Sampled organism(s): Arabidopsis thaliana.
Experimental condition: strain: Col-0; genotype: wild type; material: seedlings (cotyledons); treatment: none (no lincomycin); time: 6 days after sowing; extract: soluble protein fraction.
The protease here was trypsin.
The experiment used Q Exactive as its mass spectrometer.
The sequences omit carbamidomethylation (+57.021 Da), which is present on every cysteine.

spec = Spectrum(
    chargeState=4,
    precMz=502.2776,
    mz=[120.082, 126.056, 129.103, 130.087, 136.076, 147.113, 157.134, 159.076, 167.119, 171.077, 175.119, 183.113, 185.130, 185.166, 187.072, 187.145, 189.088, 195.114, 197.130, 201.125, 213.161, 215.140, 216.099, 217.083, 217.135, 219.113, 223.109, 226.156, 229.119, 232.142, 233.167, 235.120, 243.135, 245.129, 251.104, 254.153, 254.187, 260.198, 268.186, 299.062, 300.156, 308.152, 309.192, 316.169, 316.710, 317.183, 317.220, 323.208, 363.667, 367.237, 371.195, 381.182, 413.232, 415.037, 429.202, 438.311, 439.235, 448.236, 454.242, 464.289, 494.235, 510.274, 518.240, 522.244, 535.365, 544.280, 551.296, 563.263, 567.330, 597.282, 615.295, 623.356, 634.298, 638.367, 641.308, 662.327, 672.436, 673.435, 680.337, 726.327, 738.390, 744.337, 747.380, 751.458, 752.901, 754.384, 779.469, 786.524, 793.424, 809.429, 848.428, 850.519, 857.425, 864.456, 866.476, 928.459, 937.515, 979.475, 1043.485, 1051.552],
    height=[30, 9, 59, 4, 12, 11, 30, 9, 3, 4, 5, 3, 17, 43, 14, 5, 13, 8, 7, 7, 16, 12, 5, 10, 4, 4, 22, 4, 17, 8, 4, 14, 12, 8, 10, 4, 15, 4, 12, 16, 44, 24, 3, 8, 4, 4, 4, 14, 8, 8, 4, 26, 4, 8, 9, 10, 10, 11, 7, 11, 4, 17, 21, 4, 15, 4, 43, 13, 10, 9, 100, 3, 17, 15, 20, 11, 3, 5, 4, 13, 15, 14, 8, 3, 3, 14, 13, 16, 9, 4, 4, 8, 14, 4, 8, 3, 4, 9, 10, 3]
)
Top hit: VLKPPPFALDALEPHM[+15.9949]SK, high
Precursor mass error: +5.3 ppm
Explained intensity: 54%
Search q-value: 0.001
Observed mass: 2005.081 Da
Termini: one end was not made by the enzyme
Residues the ladder does not order: V1-L2, K3-P4, M16-S17
Explained peaks: y5 at 615.295, y1-H2O at 129.103, internal ALD at 300.156, y5-CH4SO at 551.296, a2 at 185.166, imm F at 120.082, y3 at 381.182, y5(2+) at 308.152, y4 at 518.240, internal PPPFA at 510.274, b2 at 213.161, b5 at 535.365, y7 at 857.425, internal KPP at 323.208, y6 at 744.337, y6-H2O at 726.327, b7 at 779.469, b5(2+) at 268.186, y1 at 147.113, internal PPPF at 439.235, b4 at 438.311, y9 at 1043.485, y7-CH4SO at 793.424, internal DALE at 429.202, y5-H2O at 597.282, internal PFA at 316.169, y6-H2O(2+) at 363.667, b8 at 850.519, y4-CH4SO at 454.242, y9(2+) at 522.244, internal ALDA at 371.195, y1-NH3 at 130.087, b6(2+) at 316.710, y8-CH4SO at 864.456, internal PFALD at 544.280, y3-CH4SO at 317.183, y6-CH4SO at 680.337, y8 at 928.459, b12-NH3(2+) at 623.356